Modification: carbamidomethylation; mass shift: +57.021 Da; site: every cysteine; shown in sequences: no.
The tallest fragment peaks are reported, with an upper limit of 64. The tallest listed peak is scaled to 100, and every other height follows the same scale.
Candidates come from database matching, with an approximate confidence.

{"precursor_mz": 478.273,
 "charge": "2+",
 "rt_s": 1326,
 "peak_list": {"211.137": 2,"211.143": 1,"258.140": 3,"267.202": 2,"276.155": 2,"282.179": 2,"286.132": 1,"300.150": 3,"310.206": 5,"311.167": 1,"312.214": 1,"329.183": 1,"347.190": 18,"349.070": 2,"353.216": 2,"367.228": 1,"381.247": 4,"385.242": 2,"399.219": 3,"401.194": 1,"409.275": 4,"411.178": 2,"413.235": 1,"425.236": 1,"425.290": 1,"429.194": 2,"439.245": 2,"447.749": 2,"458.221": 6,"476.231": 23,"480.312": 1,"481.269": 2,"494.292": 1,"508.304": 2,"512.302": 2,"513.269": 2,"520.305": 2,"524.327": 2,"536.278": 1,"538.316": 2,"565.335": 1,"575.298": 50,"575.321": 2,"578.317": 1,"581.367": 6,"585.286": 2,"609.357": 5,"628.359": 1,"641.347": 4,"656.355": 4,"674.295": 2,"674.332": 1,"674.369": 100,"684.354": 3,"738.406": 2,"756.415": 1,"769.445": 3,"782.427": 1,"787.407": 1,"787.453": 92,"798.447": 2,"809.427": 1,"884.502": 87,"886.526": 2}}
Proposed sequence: APLVVEAEK
How sure: high
Modifications: none
Molecular formula: C43H74N10O14
Calculated mass: 954.5386 Da
Explained intensity: 83%
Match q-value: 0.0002
Taxon: Mus musculus
Peaks accounted for:
m/z 211.143: internal-PL
m/z 258.140: y2-H2O
m/z 276.155: y2
m/z 282.179: b3
m/z 329.183: y3-H2O
m/z 347.190: y3
m/z 381.247: b4
m/z 399.219: internal-VVEA
m/z 409.275: internal-PLVV
m/z 429.194: internal-VEAE
m/z 458.221: y4-H2O
m/z 476.231: y4
m/z 480.312: b5
m/z 538.316: internal-PLVVE
m/z 575.298: y5
m/z 609.357: b6
m/z 656.355: y6-H2O
m/z 674.369: y6
m/z 769.445: y7-H2O
m/z 787.453: y7
m/z 809.427: b8
m/z 884.502: y8

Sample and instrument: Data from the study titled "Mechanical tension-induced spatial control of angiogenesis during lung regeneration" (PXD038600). The sample was taken from Mus musculus. Sample conditions: strain: C57BL/6; material: lung; extract: extracellular matrix. The sample was digested using trypsin. Acquisition instrument: Q Exactive HF.